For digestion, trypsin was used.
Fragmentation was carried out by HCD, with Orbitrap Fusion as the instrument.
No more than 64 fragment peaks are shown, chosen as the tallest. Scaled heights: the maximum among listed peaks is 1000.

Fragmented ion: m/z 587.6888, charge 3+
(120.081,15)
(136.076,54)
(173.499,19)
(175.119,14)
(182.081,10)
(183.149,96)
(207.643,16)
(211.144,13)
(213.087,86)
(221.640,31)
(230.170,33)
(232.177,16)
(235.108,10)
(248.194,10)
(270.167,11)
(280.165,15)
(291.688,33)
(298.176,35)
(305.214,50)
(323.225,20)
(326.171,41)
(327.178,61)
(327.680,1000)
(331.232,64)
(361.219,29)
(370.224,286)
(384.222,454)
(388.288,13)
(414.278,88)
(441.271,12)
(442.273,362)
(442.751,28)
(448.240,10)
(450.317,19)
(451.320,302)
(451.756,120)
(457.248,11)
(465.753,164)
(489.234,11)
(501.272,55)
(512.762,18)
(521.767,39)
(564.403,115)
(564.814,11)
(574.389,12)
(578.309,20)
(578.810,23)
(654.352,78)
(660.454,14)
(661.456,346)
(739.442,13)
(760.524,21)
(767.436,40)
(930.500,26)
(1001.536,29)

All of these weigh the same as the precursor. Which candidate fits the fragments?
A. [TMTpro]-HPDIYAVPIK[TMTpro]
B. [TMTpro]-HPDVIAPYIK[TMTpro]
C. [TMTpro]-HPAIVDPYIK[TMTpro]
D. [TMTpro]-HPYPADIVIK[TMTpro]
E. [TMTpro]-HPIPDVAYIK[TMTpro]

A fits best.

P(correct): 99%
Annotated peaks: Y immonium 136.076, internal PI-CO 183.149, internal PI 211.144, internal PD 213.087, b1(2+) 221.640, internal YA 235.108, b2(2+) 270.167, intact tag 305.214, internal PDI 326.171, b3(2+) 327.680, y3(2+) 331.232, b4(2+) 384.222, a1 414.278, b1 442.273, y1 451.320, b5(2+) 465.753, internal PDIY 489.234, b6(2+) 501.272, y2 564.403, b3 654.352, y3 661.456, a4 739.442, y4 760.524, b4 767.436, b5 930.500, b6 1001.536